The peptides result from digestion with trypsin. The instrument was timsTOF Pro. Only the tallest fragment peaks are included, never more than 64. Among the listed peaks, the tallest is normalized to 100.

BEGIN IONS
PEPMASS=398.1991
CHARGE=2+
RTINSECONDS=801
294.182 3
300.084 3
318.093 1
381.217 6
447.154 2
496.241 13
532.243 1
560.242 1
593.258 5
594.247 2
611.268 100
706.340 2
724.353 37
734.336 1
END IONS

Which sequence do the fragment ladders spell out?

The 2+ precursor at m/z 398.1991 corresponds to a neutral mass of 794.384 Da.

y ladder, read from the C-terminal end, beginning with water plus a proton (19.018):
y2 294.182: +275.164 = maybe F + K; order not shown
y3 381.217: +87.035 = S
y4 496.241: +115.024 = D
y5 611.268: +115.027 = D
y6 724.353: +113.085 = L/I
From the last y ion to the whole peptide (MH+): 71.04 = A

These singly charged ions give only part of the sequence: ALDDS[275.164 Da]. Read L as L or I.

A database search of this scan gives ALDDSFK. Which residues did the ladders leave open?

275.164: FK, 275.163 by calculation
Peptide mass: 794.381 Da (calculated).

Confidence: firm
Peak labels: y2 294.18; y3 381.22; y4 496.24; y5 611.27; y6 724.35; y5-18 593.26; y5-17 594.25; y6-18 706.34; internal-DDS-18 300.08; internal-DDS 318.09